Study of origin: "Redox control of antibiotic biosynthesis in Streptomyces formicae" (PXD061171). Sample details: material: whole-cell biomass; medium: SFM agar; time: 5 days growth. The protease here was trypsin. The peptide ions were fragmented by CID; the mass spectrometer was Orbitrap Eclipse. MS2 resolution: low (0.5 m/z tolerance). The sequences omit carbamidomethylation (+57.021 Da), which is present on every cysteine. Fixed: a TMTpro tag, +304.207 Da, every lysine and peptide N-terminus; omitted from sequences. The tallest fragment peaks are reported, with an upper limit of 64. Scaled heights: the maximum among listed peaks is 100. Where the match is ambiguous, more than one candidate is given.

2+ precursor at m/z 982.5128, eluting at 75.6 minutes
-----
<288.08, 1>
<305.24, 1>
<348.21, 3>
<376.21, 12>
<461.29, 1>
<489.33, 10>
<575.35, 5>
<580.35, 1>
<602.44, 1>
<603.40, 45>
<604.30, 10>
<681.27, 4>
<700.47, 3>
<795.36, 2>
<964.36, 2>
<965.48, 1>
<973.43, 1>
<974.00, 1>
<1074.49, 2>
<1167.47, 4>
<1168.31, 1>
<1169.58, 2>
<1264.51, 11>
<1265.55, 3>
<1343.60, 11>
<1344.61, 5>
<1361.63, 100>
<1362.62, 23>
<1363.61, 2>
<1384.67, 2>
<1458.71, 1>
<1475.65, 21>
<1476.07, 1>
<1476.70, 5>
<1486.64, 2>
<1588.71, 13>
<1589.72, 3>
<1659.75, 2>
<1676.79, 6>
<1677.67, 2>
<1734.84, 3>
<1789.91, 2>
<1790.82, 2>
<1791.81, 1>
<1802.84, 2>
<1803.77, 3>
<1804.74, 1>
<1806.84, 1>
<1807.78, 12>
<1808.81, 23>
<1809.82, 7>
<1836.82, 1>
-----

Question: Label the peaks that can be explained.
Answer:
348.21	a1
376.21	b1
461.29	a2
489.33	b2
575.35	a3
580.35	y4
603.40	b3
604.30	b3 isotope
700.47	b4
795.36	y6
1167.47	y9
1168.31	y9 isotope
1169.58	b8
1264.51	y10
1343.60	y11-H2O
1361.63	y11
1362.62	y11 isotope
1384.67	b10
1475.65	y12
1588.71	y13
1589.72	y13 isotope
1659.75	b12-NH3
1676.79	b12
1677.67	b12 isotope
1789.91	b13
1790.82	b13 isotope

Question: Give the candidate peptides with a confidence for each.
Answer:
1. ALNPPGEWNTYEIR (0.99)

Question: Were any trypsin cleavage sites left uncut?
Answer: Missed sites: 0.

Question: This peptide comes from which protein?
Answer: Cytochrome (KY5_6932, A0A291QJF7), residues 381 to 394.

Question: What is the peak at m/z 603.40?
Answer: You are looking at b3 at m/z 603.40, which corresponds to the first 3 residues (ALN), charge 1+.